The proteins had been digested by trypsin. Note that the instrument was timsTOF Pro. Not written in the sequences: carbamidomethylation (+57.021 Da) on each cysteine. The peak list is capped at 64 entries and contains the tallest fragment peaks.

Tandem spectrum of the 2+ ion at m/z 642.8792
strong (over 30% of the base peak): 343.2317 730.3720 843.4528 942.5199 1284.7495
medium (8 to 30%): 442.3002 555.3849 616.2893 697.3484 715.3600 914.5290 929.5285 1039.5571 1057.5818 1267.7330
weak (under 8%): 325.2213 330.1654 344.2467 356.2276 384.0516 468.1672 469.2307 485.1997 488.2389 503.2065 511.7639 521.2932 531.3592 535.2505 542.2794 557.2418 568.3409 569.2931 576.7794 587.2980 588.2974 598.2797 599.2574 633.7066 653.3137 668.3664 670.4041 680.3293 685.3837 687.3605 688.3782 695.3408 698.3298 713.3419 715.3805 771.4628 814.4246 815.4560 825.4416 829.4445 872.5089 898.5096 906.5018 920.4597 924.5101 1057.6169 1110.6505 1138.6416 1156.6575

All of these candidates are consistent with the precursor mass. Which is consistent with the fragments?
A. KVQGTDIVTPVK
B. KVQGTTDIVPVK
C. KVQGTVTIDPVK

B. Matched b and y fragment ions: 9 for A, 14 for B and 9 for C.

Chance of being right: 99%
Ions assigned:
325.2213	y3-H2O
330.1654	int(TDI)
343.2317	y3
356.2276	b3
442.3002	y4
555.3849	y5
670.4041	y6
713.3419	b7-NH3
730.3720	b7
771.4628	y7
815.4560	a8
825.4416	b8-H2O
843.4528	b8
872.5089	y8
914.5290	a9
924.5101	b9-H2O
929.5285	y9
942.5199	b9
1057.5818	y10
1110.6505	a11
1138.6416	b11
1156.6575	y11
1284.7495	prec